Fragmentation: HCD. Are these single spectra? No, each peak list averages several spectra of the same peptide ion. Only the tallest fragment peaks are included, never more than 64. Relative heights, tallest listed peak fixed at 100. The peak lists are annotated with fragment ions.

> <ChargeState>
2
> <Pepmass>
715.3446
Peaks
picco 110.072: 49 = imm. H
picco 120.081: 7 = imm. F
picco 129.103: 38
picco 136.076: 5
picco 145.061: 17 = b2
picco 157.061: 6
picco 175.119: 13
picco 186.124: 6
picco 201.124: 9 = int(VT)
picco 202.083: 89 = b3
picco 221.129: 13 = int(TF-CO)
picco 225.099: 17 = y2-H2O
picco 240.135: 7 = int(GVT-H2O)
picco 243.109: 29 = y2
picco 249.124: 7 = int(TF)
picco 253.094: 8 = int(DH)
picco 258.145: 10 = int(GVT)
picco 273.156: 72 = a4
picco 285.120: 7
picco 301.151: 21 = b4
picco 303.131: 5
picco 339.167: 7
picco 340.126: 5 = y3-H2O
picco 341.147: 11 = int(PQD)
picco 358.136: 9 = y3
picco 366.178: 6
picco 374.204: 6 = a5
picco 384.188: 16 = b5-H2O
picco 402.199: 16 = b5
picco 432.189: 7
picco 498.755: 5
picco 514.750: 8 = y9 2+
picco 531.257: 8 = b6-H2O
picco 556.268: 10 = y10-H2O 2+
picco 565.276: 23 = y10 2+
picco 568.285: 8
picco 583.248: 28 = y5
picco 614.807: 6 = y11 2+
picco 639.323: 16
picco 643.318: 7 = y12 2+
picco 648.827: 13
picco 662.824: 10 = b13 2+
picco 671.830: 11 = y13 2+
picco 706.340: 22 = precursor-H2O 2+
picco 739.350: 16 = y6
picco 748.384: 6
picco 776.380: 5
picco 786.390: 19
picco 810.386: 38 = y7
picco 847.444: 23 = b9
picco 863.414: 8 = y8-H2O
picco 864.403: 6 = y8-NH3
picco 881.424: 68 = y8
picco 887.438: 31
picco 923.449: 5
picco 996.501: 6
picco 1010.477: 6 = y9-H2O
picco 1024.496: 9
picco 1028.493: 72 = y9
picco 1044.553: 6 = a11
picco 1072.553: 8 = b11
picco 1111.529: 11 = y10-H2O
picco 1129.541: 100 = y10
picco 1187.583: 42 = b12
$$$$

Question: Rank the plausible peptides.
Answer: SGGVTFAARPQDHS [99%]